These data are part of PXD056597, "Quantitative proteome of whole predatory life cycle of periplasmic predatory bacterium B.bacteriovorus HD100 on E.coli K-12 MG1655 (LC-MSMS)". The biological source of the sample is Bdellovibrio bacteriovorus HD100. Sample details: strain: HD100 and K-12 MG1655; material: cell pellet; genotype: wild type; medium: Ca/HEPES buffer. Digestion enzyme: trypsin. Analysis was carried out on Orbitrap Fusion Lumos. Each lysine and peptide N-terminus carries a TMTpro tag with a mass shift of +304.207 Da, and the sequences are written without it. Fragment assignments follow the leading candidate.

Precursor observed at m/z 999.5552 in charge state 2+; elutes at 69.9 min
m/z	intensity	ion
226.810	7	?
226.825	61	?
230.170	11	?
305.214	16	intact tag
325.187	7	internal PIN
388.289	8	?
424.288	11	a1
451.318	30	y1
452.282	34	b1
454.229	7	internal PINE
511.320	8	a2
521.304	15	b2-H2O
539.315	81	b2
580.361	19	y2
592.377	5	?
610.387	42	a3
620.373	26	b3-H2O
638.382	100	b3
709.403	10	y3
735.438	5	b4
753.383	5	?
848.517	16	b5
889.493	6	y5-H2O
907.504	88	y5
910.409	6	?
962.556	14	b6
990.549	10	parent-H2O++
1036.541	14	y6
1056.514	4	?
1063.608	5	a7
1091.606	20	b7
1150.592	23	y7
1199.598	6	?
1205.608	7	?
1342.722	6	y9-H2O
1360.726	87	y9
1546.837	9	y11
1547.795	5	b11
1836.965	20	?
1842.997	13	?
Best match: FSVPINEPTEEK
Reliability: near certain, 99%
Modified residues: only the fixed ones
Formula: C78[13C]14H146N16[15N]4O28
Calculated monoisotopic mass: 1997.0967 Da
Share of listed intensity explained: 82%
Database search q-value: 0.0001
Protein: 4-hydroxyphenylpyruvate dioxygenase (Bd3543, Q6MHJ8)
Location: 212-223
Taxon: Bdellovibrio bacteriovorus